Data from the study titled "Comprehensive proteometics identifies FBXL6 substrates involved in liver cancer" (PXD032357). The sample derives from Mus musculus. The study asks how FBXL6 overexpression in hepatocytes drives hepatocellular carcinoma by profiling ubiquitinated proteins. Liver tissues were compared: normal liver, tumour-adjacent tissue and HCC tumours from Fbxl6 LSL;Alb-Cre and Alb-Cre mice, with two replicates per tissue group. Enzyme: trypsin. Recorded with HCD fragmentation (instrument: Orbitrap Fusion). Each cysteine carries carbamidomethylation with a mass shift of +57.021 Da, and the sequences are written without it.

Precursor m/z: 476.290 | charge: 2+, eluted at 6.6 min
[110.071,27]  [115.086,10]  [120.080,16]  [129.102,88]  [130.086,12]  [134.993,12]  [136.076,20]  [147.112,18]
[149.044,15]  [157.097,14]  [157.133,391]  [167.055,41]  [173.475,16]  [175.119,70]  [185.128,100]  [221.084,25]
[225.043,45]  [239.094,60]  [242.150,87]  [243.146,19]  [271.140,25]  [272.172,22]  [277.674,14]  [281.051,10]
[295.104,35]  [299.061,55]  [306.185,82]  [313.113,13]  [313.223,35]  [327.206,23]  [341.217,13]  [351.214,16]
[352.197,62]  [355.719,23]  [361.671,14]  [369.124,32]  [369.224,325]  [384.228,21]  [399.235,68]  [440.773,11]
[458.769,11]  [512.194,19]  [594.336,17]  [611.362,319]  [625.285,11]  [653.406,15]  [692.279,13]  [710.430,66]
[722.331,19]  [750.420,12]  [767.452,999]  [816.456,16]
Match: AIGVK(gg)PPR
ID confidence: high
Mods: a diglycine remnant of ubiquitin on K5
Theoretical neutral mass: 950.5661 Da
Backbone bonds with an ion: 7 of 7
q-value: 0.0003
Protein's organism: Mus musculus
Explained peaks:
767.452 y6
157.133 a2
369.224 y3
611.362 y4
185.128 b2
129.102 internal-GV-CO
242.150 b3
306.185 y4^2
175.119 y1
399.235 internal-GVK(gg)
710.430 y5
352.197 y3-NH3
313.223 a4
355.719 y5^2
272.172 y2
384.228 y6^2
594.336 y4-NH3
351.214 y3-H2O
157.097 internal-GV
341.217 b4
750.420 y6-NH3
440.773 y7^2